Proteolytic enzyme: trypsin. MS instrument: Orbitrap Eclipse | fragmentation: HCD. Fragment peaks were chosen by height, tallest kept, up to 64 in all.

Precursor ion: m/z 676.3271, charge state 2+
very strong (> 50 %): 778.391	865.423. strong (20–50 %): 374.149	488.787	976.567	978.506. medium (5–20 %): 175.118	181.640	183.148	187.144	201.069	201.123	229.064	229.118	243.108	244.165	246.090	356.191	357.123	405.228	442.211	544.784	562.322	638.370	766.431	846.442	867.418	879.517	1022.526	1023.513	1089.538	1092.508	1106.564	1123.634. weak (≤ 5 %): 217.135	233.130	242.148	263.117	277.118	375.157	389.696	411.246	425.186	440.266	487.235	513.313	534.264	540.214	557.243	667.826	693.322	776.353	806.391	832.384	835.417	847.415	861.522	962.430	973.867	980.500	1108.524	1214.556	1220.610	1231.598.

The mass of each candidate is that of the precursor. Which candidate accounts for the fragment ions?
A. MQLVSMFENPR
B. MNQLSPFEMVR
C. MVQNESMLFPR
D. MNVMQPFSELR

B, sequence MNQLSPFEMVR. b and y ions matched: 2 for A, 12 for B, 2 for C and 4 for D.

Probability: 0.99
Ion assignments:
  865.42 y7
  778.39 y6
  978.51 y8
  374.15 b3
  201.12 internal LS
  1106.56 y9
  246.09 b2
  243.11 internal NQ
  175.12 y1
  357.12 b3-NH3
  544.78 y9-H2O^2+
  1089.54 y9-NH3
  229.06 b2-NH3
  356.19 internal NQL
  405.23 y3
  389.70 y6^2+
  487.24 b4
  534.26 y4
  1220.61 y10
  847.42 y7-H2O
  242.15 internal QL
  277.12 internal FE
  557.24 b5-NH3